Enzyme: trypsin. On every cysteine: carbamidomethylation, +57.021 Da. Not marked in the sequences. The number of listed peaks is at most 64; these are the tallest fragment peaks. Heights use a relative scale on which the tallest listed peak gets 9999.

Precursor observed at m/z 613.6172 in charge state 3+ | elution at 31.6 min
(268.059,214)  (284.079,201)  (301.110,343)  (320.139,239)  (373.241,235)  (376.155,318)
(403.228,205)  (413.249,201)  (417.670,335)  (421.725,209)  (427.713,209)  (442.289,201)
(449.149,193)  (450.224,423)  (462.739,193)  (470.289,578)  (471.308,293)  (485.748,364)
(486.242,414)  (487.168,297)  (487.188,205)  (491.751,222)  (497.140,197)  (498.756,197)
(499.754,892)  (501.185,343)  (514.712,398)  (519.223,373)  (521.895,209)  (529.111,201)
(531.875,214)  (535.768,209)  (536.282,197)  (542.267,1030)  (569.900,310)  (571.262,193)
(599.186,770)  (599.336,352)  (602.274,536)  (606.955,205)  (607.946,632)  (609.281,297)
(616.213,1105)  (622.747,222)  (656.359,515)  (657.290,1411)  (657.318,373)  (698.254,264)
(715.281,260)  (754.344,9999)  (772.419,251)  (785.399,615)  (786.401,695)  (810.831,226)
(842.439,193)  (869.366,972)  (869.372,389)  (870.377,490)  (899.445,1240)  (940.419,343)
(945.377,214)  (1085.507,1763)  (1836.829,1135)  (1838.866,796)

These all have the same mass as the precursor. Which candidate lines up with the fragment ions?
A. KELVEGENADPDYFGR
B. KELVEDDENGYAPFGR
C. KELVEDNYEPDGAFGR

A. Matching b and y ions: 13 for A, 2 for B and 3 for C.

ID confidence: 0.99
Fragment assignments:
m/z 542.267: y4
m/z 657.290: y5
m/z 754.344: y6
m/z 869.372: y7
m/z 940.419: y8
m/z 470.289: b4
m/z 599.336: b5
m/z 656.359: b6
m/z 785.399: b7
m/z 899.445: b8
m/z 450.224: b8++
m/z 485.748: b9++
m/z 1085.507: b10
m/z 519.223: y9-NH3++
m/z 607.946: p-NH3+++
m/z 301.110: internal-GEN